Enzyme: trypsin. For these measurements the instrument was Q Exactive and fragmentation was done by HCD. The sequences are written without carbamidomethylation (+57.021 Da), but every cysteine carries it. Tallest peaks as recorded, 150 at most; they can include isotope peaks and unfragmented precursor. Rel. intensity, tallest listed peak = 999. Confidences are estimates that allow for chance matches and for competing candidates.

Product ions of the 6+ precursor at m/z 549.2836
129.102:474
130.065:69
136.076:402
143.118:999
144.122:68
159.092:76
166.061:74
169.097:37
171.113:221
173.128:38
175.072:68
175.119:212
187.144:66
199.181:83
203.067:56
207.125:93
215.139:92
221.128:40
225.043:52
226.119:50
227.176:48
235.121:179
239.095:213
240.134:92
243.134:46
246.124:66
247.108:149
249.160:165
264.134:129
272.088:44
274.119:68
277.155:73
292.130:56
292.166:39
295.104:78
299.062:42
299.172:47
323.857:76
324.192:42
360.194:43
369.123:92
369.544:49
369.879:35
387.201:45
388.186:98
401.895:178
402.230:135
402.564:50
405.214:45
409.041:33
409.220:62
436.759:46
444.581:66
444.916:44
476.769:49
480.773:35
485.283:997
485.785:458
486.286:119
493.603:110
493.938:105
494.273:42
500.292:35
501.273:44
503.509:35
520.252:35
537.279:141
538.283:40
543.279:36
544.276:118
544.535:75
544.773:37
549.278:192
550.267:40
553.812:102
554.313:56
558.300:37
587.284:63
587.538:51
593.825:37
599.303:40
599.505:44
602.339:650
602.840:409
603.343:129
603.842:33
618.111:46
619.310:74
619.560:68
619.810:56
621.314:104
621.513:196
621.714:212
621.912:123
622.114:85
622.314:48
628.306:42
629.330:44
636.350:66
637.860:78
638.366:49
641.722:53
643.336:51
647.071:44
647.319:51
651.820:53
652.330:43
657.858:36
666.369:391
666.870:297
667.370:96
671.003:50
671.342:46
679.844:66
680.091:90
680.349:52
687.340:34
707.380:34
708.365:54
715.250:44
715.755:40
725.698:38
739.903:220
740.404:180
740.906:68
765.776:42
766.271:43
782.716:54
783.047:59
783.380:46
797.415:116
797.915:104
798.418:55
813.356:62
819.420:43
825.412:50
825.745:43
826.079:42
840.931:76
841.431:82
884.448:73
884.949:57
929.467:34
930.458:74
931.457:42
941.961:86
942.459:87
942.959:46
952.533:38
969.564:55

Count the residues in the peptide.
It contains 29 residues.

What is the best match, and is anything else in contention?
GLQYLLEKGDYKDSSDFGAPHPQVQSVRR [very strong]

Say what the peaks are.
imm Y (136.076), a2+ (143.118), a2+ isotope (144.122), int(AP) (169.097), b2+ (171.113), int(SS) (175.072), y1+ (175.119), int(LL-CO) (199.181), int(DS) (203.067), int(PH-CO) (207.125), int(LE-CO) (215.139), int(PQ) (226.119), int(LL) (227.176), int(PH) (235.121), int(LE) (243.134), int(YL-CO) (249.160), int(QY-CO) (264.134), int(YL) (277.155), int(QY) (292.130), int(YK) (292.166), b3+ (299.172), y8+++ (323.857), y8+++ isotope (324.192), y9+++ (369.544), y9+++ isotope (369.879), y10+++ (401.895), y10+++ isotope (402.230), y10+++ 2nd isotope (402.564), int(LQY) (405.214), y7++ (436.759), y12+++ (444.581), y12+++ isotope (444.916), y8-NH3++ (476.769), y8++ (485.283), y8++ isotope (485.785), y8++ 2nd isotope (486.286), y13+++ (493.603), y13+++ isotope (493.938), y13+++ 2nd isotope (494.273), y4-NH3+ (500.292), precursor^6 (549.278), y9++ (553.812), y9++ isotope (554.313), y10-NH3++ (593.825), y10++ (602.339), y10++ isotope (602.840), y10++ 2nd isotope (603.343), y10++ 3rd isotope (603.842), y17+++ (628.306), y11++ (637.860), y11++ isotope (638.366), y12-NH3++ (657.858), y12++ (666.369), y12++ isotope (666.870), y12++ 2nd isotope (667.370), y18+++ (671.003), y18+++ isotope (671.342), y13++ (739.903), y13++ isotope (740.404), y13++ 2nd isotope (740.906), y21+++ (782.716), y21+++ isotope (783.047), y21+++ 2nd isotope (783.380), y14++ (797.415), y14++ isotope (797.915), y14++ 2nd isotope (798.418), y22+++ (825.412), y22+++ isotope (825.745), y22+++ 2nd isotope (826.079), y15++ (840.931), y15++ isotope (841.431), y16++ (884.448), y16++ isotope (884.949), y17++ (941.961), y17++ isotope (942.459), y17++ 2nd isotope (942.959), y8-NH3+ (952.533), y8+ (969.564)